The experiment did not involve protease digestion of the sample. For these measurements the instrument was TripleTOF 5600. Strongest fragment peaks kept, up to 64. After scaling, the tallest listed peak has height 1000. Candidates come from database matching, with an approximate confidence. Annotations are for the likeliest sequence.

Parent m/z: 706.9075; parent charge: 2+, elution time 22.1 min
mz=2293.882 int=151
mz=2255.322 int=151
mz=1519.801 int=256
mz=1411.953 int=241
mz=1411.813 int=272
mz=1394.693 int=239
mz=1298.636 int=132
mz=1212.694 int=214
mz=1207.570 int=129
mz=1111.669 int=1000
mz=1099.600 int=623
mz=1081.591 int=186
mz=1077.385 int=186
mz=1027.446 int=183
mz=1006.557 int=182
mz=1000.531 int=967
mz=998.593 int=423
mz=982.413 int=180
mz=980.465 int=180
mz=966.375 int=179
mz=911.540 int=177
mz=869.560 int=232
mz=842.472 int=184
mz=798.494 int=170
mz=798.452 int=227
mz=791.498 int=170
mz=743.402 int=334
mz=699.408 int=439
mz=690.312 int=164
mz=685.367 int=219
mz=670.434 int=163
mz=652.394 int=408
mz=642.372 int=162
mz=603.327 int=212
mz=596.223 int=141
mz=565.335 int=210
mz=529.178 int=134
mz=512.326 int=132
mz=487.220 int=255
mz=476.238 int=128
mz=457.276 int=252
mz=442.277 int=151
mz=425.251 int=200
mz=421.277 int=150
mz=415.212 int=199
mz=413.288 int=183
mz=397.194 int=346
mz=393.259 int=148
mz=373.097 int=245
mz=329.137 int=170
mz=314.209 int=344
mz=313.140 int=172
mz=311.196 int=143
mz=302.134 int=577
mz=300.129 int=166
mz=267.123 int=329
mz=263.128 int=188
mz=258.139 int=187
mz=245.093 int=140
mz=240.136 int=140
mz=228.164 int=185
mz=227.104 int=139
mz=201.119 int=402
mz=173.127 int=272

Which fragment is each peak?
b11 1111.669, y10 1000.531, y11 1099.600, y3 302.134, b10 998.593, b7-H2O 652.394, b3 314.209, y7 743.402, a2 173.127, b9 869.560, y12 1212.694, y4 415.212, y11-H2O 1081.591, y8 842.472, b8 798.494

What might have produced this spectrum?
TVIVGTVKAELPEG
Reliability: 90%

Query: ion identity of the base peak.
m/z 1111.669 represents b11, namely the first 11 residues (TVIVGTVKAEL), charge 1+.